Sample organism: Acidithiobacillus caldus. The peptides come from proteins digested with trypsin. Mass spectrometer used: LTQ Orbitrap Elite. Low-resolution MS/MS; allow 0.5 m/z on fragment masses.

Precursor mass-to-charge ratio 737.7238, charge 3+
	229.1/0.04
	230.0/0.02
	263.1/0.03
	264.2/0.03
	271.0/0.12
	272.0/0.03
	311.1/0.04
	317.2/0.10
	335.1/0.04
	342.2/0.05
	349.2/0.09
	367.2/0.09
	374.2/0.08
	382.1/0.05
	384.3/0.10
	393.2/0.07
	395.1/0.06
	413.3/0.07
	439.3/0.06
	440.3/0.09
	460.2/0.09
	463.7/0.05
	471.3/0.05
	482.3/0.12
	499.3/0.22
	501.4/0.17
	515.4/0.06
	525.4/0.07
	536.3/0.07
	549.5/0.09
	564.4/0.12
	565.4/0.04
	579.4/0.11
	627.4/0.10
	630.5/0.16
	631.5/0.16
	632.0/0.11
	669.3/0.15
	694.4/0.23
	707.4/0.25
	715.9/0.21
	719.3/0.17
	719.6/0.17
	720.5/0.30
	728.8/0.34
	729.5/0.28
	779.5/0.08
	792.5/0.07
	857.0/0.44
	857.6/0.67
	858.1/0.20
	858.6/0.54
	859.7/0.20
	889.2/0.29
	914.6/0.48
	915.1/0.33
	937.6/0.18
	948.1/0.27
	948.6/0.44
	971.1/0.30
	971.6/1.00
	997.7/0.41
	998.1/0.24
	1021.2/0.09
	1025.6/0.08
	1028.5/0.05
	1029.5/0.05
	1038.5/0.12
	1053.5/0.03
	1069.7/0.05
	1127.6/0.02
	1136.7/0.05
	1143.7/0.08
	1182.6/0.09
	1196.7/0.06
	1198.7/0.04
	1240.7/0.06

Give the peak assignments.
271.0: b(3)+
317.2: y(3)+
367.2: b(4)-NH3+
384.3: b(4)+
413.3: y(4)-NH3+
471.3: a(5)+
482.3: b(5)-NH3+
499.3: b(5)+
501.4: y(5)+
579.4: b(6)-NH3+
630.5: y(6)+
694.4: y(13)++
857.0: y(16)++
914.6: y(17)++
937.6: b(9)+
948.1: b(18)++
971.1: y(18)++
971.6: y(9)+
997.7: b(19)++
1028.5: y(10)+
1143.7: y(11)+
1240.7: b(12)+

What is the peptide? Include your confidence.
GNVLDPLDLMDGIDLEALVAK
Reliability: near certain, 99%

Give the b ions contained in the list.
b3, b4, b5, b9, b12, b18 and b19.

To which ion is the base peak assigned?
The identity of the m/z 971.6 peak is y(9)+: the last 9 residues (IDLEALVAK), charge 1+.

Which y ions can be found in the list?
y3, y5, y6, y9, y10, y11, y13, y16, y17 and y18.

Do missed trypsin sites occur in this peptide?
The peptide contains none.